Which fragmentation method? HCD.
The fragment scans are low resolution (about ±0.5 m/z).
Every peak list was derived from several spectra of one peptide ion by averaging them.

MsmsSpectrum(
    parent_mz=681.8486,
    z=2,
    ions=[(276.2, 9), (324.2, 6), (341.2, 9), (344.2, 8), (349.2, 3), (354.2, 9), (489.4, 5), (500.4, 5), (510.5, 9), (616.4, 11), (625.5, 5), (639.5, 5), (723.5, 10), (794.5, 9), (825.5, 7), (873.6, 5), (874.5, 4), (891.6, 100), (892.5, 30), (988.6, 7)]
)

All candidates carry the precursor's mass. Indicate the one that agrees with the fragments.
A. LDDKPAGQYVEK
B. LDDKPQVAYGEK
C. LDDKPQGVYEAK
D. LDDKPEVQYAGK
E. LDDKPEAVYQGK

Choose A, LDDKPAGQYVEK.

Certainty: very high
Fragment assignments: y8 at 891.6; y8+i at 892.5; y11-H2O^2 at 616.4; y6 at 723.5; y9^2 at 510.5; y2 at 276.2; y7 at 794.5; b3 at 344.2; b9 at 988.6; b8 at 825.5; y11^2 at 625.5; y8-H2O at 873.6; b7^2 at 349.2